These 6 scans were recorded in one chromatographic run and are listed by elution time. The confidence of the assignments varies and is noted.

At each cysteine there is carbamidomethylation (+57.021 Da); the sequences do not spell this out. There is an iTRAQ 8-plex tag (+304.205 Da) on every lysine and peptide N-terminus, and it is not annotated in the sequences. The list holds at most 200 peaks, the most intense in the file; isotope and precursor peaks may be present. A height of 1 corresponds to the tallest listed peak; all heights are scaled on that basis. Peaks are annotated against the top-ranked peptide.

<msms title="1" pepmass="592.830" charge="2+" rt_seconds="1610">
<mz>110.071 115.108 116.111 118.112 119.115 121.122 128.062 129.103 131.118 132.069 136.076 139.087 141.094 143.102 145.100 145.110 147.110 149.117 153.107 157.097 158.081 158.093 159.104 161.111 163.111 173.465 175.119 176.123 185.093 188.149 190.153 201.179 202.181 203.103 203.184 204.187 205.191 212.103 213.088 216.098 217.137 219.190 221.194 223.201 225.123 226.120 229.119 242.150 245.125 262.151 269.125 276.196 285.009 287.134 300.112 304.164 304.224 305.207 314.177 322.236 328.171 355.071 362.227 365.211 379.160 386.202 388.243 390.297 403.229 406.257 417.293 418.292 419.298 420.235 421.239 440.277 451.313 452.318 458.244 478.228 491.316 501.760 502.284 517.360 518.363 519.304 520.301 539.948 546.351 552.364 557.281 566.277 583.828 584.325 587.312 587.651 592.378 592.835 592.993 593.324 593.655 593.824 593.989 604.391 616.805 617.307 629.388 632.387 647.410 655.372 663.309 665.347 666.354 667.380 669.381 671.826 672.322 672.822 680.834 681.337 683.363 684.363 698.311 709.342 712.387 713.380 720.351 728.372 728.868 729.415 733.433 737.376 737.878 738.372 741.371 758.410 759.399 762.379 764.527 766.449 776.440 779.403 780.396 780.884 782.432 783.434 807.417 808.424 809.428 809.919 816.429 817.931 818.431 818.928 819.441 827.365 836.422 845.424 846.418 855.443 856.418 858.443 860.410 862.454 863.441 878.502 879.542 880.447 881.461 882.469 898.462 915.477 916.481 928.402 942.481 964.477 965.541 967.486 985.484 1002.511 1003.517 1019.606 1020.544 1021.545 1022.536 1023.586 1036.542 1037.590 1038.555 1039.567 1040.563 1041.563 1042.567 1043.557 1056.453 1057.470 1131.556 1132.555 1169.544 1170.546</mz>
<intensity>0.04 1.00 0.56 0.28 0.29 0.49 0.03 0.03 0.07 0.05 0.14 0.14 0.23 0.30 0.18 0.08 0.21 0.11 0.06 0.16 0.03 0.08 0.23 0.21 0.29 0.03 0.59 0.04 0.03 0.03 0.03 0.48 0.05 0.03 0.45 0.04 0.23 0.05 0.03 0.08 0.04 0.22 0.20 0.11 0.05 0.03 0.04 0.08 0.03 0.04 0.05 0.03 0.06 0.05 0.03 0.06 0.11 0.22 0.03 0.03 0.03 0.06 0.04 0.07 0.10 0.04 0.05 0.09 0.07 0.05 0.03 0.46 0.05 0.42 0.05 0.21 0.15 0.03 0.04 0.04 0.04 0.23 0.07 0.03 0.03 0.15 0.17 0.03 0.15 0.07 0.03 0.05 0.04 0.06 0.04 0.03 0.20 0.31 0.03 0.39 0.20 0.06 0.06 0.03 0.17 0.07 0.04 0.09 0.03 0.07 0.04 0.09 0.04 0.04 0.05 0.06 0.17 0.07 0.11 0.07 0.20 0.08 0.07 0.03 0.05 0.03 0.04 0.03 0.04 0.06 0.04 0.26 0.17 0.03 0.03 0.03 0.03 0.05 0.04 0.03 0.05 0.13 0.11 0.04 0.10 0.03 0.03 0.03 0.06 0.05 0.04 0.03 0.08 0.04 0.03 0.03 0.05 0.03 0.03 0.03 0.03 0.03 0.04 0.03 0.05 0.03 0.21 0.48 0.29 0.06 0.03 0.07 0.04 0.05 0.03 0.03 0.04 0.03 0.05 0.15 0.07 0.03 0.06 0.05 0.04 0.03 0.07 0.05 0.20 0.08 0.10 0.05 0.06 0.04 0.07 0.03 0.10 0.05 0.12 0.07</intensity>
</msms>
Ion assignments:
- 115.108: reporter
- 116.111: reporter
- 118.112: reporter
- 119.115: reporter
- 121.122: reporter
- 136.076: immonium Y
- 158.093: y1-NH3
- 175.119: y1
- 176.123: y1 iso1
- 287.134: y2-NH3
- 304.164: y2
- 386.202: y3-NH3
- 403.229: y3
- 406.257: b1
- 520.301: b2
- 583.828: precursor-H2O(2+)
- 584.325: precursor-NH3(2+)
- 592.835: precursor(2+)
- 655.372: a3
- 665.347: b3-H2O
- 666.354: b3-H2O iso1
- 683.363: b3
- 684.363: b3 iso1
- 762.379: y6-NH3
- 779.403: y6
- 782.432: b4
- 783.434: b4 iso1
Suggested sequence: TNYVVER, probability 0.99
Formula: C45[13C]7H85N14[15N]O16
Calculated monoisotopic mass: 1183.6504 Da
Intensity explained: 25%
Bond coverage: 6 of 6
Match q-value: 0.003
Measured neutral mass: 1183.645 Da
Residues whose order the peaks leave open: none

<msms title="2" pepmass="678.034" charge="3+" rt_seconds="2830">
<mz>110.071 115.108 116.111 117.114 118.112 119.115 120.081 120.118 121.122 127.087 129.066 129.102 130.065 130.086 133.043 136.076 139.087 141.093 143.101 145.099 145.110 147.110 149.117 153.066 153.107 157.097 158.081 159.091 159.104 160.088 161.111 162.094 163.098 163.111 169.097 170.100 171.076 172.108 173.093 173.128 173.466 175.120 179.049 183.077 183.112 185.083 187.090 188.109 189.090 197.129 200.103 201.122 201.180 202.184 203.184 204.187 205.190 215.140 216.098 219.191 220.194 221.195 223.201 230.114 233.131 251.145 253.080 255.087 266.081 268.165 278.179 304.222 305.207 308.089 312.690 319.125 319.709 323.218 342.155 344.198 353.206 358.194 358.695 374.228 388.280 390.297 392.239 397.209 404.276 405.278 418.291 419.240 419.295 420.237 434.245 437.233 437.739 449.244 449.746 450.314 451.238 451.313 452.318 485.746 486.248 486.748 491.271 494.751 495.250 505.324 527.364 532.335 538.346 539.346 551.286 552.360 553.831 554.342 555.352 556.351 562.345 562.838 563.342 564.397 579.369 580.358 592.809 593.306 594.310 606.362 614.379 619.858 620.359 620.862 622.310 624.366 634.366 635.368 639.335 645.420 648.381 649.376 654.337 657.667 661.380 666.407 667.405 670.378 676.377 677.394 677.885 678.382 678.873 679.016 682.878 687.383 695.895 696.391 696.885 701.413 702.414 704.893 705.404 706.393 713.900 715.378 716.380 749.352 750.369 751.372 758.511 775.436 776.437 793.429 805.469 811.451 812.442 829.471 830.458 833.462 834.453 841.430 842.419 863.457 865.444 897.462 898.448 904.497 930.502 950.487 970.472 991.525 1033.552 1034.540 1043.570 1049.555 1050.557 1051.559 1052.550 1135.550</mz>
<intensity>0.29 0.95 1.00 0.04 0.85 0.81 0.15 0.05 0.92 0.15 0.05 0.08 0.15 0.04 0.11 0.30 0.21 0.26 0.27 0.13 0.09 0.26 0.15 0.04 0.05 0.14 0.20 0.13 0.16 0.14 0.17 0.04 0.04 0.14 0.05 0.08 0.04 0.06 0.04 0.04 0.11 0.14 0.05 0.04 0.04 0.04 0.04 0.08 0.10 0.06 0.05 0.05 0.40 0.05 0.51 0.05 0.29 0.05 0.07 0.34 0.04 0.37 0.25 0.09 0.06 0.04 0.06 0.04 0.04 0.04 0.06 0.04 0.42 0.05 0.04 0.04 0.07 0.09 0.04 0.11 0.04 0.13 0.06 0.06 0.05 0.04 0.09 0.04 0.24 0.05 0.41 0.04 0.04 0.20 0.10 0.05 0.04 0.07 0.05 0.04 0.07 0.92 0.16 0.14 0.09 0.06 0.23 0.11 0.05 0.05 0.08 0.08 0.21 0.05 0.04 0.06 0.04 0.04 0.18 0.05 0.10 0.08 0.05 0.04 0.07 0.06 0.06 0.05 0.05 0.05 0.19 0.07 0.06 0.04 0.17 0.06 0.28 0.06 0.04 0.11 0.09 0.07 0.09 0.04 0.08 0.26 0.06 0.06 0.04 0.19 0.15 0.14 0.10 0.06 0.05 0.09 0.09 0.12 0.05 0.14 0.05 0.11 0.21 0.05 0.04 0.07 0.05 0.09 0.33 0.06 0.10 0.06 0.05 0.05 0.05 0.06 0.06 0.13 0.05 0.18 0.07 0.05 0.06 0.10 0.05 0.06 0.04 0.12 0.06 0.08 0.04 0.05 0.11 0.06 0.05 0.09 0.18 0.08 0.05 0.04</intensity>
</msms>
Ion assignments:
- 110.071: immonium H
- 115.108: reporter
- 116.111: reporter
- 117.114: reporter
- 118.112: reporter
- 119.115: reporter
- 120.118: reporter
- 121.122: reporter
- 133.043: immonium C(cam)
- 136.076: immonium Y
- 159.091: immonium W
- 278.179: b2(2+)
- 305.207: intact tag
- 358.194: b3(2+)
- 358.695: b3(2+) iso1
- 390.297: a1
- 418.291: b1
- 419.295: b1 iso1
- 451.238: b4(2+)
- 451.313: y1
- 452.318: y1 iso1
- 485.746: b5-H2O(2+)
- 486.248: b5-H2O(2+) iso1
- 486.748: b5-H2O(2+) iso2
- 494.751: b5(2+)
- 495.250: b5(2+) iso1
- 527.364: a2
- 538.346: y2
- 539.346: y2 iso1
- 551.286: b6(2+)
- 555.352: b2
- 556.351: b2 iso1
- 592.809: b7-H2O(2+)
- 593.306: b7-H2O(2+) iso1
- 687.383: a3
- 701.413: y3
- 702.414: y3 iso1
- 715.378: b3
- 716.380: b3 iso1
- 811.451: y4-H2O
- 812.442: y4-NH3
- 829.471: y4
- 930.502: y5
- 970.472: b5-H2O
Suggested sequence: LHCWSLTQYSK with an M+1 precursor, probability 0.99
Formula: C78[13C]14H143N23[15N]2O24S
Calculated monoisotopic mass: 2030.0869 Da
Intensity explained: 39%
Bond coverage: 10 of 10
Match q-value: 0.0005
Measured neutral mass: 2031.080 Da (M+1 peak)
Residues whose order the peaks leave open: none

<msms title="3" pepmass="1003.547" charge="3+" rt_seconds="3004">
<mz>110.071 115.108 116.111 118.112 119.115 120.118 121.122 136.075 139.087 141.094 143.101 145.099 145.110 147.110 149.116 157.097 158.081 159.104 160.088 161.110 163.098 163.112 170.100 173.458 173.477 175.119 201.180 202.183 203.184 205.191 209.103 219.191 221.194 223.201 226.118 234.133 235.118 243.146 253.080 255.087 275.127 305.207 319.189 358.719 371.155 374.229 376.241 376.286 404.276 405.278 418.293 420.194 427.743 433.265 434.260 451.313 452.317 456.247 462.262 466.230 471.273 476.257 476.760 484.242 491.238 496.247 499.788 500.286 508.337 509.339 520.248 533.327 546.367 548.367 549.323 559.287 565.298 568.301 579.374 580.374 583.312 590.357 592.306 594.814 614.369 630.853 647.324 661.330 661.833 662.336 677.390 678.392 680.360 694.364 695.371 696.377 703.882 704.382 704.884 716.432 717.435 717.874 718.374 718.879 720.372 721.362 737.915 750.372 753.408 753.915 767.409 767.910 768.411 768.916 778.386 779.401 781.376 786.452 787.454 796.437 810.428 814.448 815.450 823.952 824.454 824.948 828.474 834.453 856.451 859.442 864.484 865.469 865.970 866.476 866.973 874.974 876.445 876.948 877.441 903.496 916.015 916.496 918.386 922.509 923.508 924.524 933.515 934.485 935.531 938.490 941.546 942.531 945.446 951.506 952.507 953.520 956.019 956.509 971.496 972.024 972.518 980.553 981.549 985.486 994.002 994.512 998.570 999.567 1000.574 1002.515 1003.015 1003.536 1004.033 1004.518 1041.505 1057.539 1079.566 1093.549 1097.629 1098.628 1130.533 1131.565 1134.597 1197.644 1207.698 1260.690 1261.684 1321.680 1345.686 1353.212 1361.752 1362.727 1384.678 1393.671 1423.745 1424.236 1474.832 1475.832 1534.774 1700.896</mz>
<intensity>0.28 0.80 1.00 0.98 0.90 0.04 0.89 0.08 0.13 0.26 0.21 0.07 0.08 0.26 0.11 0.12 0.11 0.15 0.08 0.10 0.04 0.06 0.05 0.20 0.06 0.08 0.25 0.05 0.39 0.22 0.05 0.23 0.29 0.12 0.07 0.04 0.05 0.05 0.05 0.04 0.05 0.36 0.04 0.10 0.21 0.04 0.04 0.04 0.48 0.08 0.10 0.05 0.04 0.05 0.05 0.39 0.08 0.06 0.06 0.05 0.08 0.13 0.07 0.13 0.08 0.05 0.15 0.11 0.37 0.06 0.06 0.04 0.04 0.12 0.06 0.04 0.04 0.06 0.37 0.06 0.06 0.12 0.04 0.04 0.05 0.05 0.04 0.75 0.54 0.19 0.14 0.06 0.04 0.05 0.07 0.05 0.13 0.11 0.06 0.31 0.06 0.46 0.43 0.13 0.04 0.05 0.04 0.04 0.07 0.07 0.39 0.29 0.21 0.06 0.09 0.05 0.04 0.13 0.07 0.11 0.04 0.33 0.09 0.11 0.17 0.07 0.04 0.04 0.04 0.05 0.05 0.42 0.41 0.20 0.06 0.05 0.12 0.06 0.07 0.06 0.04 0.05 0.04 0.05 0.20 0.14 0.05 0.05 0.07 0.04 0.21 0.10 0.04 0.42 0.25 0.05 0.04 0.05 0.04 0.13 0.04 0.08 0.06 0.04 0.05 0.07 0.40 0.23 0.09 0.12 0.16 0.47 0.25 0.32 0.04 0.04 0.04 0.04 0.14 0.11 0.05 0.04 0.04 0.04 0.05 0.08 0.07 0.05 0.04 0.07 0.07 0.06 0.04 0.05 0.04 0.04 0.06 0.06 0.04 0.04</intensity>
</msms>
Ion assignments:
- 110.071: immonium H
- 115.108: reporter
- 116.111: reporter
- 118.112: reporter
- 119.115: reporter
- 120.118: reporter
- 121.122: reporter
- 136.075: immonium Y
- 157.097: int(VG)
- 209.103: int(HA)
- 226.118: int(PQ)
- 235.118: int(HP)
- 358.719: y4(2+)
- 371.155: int(PSAD)
- 376.286: a1
- 404.276: b1
- 405.278: b1 iso1
- 451.313: y1
- 452.317: y1 iso1
- 471.273: y6(2+)
- 476.257: b5(2+)
- 476.760: b5(2+) iso1
- 484.242: int(PSADL)
- 491.238: int(PQHAG)
- 499.788: y7(2+)
- 500.286: y7(2+) iso1
- 508.337: y2
- 509.339: y2 iso1
- 549.323: y8(2+)
- 559.287: b7-H2O(2+)
- 568.301: b7(2+)
- 579.374: y3
- 580.374: y3 iso1
- 590.357: b2
- 594.814: b8-H2O(2+)
- 630.853: y9(2+)
- 661.330: b9(2+)
- 661.833: b9(2+) iso1
- 662.336: b9(2+) iso2
- 677.390: b3
- 678.392: b3 iso1
- 716.432: y4
- 717.435: y4 iso1
- 717.874: b10(2+)
- 718.374: b10(2+) iso1
- 718.879: b10(2+) iso2
- 737.915: y11(2+)
- 767.409: b11(2+)
- 767.910: b11(2+) iso1
- 768.411: b11(2+) iso2
- 768.916: b11(2+) iso3
- 786.452: a4
- 787.454: a4 iso1
- 796.437: b4-H2O
- 814.448: b4
- 815.450: b4 iso1
- 823.952: b12(2+)
- 824.454: b12(2+) iso1
- 824.948: b12(2+) iso2
- 865.469: b13-H2O(2+)
- 865.970: b13-H2O(2+) iso1
- 866.476: b13-H2O(2+) iso2
- 866.973: b13-H2O(2+) iso3
- 923.508: a5
- 924.524: y6-NH3
- 941.546: y6
- 951.506: b5
- 952.507: b5 iso1
- 956.019: b14(2+)
- 972.024: y16-NH3(2+)
- 972.518: y16-NH3(2+) iso1
- 980.553: y16(2+)
- 998.570: y7
- 999.567: y7 iso1
- 1000.574: y7 iso2
- 1097.629: y8
- 1098.628: y8 iso1
- 1260.690: y9
- 1261.684: y9 iso1
- 1361.752: y10
- 1474.832: y11
- 1475.832: y11 iso1
Suggested sequence: VWSHHPSADLVLTYVGPQHAGK with an M+1 precursor, probability 0.99
Formula: C124[13C]14H211N37[15N]2O36
Calculated monoisotopic mass: 3006.6289 Da
Intensity explained: 64%
Bond coverage: 19 of 21
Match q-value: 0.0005
Measured neutral mass: 3007.619 Da (M+1 peak)
Residues whose order the peaks leave open: A8-D9, P17-Q18

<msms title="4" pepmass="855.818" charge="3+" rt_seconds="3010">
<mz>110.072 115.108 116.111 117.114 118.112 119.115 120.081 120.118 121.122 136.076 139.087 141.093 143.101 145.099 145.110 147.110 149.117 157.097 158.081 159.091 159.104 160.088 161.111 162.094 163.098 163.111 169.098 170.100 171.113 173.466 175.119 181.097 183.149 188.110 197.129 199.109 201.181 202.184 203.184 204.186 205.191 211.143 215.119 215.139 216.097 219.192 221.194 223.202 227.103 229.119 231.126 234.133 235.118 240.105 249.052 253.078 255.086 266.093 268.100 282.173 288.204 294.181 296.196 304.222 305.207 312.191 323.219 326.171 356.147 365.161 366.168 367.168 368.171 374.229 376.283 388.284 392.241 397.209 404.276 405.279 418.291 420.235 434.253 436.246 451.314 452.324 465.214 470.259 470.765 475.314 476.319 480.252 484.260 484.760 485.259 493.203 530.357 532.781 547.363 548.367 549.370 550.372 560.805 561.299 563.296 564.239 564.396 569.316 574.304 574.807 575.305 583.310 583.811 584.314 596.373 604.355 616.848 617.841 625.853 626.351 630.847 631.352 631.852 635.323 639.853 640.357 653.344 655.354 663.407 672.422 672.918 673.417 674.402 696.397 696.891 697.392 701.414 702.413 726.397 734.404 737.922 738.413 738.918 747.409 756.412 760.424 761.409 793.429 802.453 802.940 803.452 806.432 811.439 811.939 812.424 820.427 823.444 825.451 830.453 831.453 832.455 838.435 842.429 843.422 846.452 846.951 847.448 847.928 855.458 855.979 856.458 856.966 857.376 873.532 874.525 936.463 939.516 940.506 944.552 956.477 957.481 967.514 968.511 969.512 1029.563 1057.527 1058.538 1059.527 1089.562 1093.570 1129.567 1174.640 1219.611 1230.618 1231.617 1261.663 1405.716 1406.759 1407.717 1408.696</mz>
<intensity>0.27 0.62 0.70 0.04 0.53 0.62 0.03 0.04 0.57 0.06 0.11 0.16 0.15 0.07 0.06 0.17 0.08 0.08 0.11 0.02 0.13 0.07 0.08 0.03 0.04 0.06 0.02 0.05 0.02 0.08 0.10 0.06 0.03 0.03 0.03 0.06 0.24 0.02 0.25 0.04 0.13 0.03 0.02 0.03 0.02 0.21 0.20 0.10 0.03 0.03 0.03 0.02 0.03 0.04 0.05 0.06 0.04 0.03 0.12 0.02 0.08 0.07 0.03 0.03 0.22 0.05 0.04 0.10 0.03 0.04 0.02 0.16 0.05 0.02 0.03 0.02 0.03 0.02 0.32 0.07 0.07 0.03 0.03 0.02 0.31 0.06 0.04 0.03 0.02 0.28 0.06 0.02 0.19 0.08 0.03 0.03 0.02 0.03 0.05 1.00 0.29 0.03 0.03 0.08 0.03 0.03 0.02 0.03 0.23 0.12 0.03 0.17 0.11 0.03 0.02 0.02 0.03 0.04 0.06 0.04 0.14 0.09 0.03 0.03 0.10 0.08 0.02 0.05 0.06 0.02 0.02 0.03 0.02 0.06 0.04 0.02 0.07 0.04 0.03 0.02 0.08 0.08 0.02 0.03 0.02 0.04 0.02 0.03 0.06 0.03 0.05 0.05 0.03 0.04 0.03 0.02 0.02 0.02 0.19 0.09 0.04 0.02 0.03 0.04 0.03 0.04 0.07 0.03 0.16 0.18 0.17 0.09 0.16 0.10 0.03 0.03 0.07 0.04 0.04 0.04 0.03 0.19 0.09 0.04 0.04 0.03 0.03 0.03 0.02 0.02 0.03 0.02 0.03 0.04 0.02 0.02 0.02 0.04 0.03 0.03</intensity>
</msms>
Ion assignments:
- 110.072: immonium H
- 115.108: reporter
- 116.111: reporter
- 117.114: reporter
- 118.112: reporter
- 119.115: reporter
- 120.118: reporter
- 121.122: reporter
- 294.181: int(PTL-H2O)
- 312.191: int(PTL)
- 326.171: int(PLN(deam))
- 356.147: int(PEE)
- 376.283: a1
- 397.209: int(APLN(deam))
- 404.276: b1
- 405.279: b1 iso1
- 451.314: y1
- 475.314: b2
- 476.319: b2 iso1
- 484.260: b6(2+)
- 484.760: b6(2+) iso1
- 485.259: b6(2+) iso2
- 493.203: int(PEEH)
- 530.357: y2-H2O
- 532.781: b7(2+)
- 548.367: y2
- 549.370: y2 iso1
- 550.372: y2 iso2
- 574.304: b8-H2O(2+)
- 574.807: b8-H2O(2+) iso1
- 575.305: b8-H2O(2+) iso2
- 583.310: b8(2+)
- 583.811: b8(2+) iso1
- 584.314: b8(2+) iso2
- 630.847: b9-H2O(2+)
- 631.352: b9-H2O(2+) iso1
- 631.852: b9-H2O(2+) iso2
- 639.853: b9(2+)
- 640.357: b9(2+) iso1
- 663.407: y3
- 673.417: a4
- 696.397: b10(2+)
- 701.414: b4
- 702.413: b4 iso1
- 737.922: b11-H2O(2+)
- 802.453: a5
- 803.452: a5 iso1
- 811.439: b12(2+)
- 811.939: b12(2+) iso1
- 830.453: b5
- 831.453: b5 iso1
- 832.455: b5 iso2
- 873.532: y5
- 939.516: a6
- 967.514: b6
- 968.511: b6 iso1
- 969.512: b6 iso2
Suggested sequence: VAPEEHPTLLTEAPLN(deam)PK, probability 0.98
Formula: C102[13C]14H189N27[15N]2O35
Calculated monoisotopic mass: 2564.4311 Da
Intensity explained: 53%
Bond coverage: 14 of 17
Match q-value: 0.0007
Measured neutral mass: 2564.432 Da
Residues whose order the peaks leave open: P3-E4, T11-E12, P14-L15

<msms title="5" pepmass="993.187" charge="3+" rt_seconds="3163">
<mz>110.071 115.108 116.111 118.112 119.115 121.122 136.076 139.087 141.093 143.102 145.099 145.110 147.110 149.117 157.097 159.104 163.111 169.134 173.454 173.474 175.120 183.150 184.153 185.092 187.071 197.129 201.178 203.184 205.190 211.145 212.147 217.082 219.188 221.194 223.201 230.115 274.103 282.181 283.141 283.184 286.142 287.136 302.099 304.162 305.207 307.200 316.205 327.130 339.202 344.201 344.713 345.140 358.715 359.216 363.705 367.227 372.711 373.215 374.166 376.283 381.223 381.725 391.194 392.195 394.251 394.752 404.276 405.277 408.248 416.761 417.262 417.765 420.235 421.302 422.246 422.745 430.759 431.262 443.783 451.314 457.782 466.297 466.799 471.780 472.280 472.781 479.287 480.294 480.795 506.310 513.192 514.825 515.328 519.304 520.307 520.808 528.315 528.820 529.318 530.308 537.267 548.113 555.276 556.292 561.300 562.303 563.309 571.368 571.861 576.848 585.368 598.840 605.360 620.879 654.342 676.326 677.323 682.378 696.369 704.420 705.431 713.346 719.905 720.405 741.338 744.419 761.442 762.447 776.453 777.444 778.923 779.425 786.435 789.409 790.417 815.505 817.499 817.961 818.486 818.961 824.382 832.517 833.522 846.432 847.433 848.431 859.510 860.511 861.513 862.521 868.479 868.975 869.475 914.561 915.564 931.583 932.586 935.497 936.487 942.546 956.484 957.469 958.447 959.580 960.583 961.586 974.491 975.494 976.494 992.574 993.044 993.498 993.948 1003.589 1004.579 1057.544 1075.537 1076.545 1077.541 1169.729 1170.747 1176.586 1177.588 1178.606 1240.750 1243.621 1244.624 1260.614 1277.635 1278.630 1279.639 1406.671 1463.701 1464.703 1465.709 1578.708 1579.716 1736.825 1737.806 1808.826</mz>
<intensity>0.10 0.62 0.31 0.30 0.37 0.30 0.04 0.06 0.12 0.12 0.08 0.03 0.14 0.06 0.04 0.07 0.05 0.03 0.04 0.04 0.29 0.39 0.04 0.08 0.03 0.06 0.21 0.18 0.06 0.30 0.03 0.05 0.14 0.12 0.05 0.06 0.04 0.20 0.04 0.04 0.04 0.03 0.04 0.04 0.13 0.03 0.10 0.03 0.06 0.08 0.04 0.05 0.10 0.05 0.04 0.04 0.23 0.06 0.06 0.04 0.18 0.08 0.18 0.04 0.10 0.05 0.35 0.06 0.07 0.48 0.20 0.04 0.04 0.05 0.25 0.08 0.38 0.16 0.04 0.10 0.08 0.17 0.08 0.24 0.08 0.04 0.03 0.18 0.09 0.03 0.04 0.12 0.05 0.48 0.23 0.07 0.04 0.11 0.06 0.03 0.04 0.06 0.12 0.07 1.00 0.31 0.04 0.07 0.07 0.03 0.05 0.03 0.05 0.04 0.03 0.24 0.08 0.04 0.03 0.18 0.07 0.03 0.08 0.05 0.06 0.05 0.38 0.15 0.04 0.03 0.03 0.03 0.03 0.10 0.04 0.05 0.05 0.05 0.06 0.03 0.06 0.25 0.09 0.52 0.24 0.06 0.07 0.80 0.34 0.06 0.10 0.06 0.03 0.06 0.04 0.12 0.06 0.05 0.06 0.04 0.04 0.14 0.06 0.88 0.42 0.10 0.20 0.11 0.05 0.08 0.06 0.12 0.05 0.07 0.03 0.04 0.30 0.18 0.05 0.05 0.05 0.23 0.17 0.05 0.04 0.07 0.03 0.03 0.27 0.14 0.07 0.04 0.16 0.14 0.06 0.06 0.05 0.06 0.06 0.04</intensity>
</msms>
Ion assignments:
- 115.108: reporter
- 116.111: reporter
- 118.112: reporter
- 119.115: reporter
- 121.122: reporter
- 175.120: y1
- 832.517: a5
- 833.522: a5 iso1
- 860.511: b5
- 861.513: b5 iso1
- 862.521: b5 iso2
- 1169.729: b8
Suggested sequence: LLQSNPVLEAFGNARTLRN(deam)DNSSR, probability 0.15; alternatively LLQSNPVLEAFGNARTLRNDNSSR with an M+1 precursor, probability 0.15; alternatively LLQSNPVLEAFGN(deam)ARTLRNDNSSR, probability 0.15; alternatively LLQSNPVLEAFGNARTLRNDN(deam)SSR, probability 0.10
A deamidated peptide is hard to tell from a heavier isotope of the unmodified one.
Measured neutral mass: 2976.539 Da

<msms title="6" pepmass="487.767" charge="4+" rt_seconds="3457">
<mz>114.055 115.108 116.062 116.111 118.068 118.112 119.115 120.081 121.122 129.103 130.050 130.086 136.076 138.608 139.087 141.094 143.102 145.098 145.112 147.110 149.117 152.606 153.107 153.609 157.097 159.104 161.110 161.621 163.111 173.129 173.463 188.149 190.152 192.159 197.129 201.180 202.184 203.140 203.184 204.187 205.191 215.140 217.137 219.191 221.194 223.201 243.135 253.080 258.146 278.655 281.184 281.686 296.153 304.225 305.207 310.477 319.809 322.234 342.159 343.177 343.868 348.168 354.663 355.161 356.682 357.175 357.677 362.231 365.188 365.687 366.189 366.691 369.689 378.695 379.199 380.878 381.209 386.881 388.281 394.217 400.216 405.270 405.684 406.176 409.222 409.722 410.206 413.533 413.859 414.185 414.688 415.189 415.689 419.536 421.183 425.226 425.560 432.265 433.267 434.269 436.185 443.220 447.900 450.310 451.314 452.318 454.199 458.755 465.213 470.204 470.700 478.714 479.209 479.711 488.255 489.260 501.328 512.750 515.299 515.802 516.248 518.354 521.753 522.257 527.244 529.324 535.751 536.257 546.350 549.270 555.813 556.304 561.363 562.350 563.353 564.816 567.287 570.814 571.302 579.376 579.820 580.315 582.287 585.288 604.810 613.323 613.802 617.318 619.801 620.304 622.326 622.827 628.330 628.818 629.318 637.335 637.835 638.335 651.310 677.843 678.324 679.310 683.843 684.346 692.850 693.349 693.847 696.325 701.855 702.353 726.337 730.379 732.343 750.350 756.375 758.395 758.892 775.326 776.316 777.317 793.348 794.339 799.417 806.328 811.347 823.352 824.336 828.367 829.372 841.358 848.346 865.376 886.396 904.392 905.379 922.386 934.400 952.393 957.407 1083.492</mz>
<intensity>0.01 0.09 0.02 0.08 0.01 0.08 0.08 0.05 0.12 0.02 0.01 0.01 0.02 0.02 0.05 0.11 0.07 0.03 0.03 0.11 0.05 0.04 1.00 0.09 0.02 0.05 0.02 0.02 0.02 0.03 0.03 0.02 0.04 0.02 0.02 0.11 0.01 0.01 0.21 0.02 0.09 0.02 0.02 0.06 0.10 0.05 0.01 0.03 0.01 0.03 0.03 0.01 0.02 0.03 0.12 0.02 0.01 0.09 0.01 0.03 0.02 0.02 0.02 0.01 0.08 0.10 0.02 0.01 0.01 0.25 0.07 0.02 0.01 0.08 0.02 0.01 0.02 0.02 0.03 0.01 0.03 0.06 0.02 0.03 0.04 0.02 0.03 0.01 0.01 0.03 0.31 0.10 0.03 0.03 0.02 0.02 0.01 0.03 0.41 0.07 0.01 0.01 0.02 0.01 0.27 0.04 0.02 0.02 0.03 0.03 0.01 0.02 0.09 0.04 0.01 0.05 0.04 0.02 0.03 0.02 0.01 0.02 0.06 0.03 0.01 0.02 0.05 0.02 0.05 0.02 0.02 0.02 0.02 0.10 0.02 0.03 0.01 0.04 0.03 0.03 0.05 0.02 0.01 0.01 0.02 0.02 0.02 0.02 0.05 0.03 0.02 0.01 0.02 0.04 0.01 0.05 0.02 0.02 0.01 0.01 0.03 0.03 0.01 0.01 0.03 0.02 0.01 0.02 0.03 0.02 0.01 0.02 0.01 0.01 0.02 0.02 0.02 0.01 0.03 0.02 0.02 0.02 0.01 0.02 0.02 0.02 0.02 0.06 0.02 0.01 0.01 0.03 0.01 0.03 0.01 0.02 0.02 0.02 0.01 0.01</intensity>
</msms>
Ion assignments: none
Suggested sequence: no peptide assigned
Measured neutral mass: 1947.039 Da

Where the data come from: Derived from Sus scrofa domesticus. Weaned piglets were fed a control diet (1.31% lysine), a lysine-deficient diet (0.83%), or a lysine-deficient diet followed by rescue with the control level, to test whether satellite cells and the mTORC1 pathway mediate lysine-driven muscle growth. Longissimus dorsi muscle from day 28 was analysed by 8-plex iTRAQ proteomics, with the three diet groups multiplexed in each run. The proteins were cleaved with trypsin. The instrument in this experiment was Orbitrap Fusion; ions were fragmented by HCD.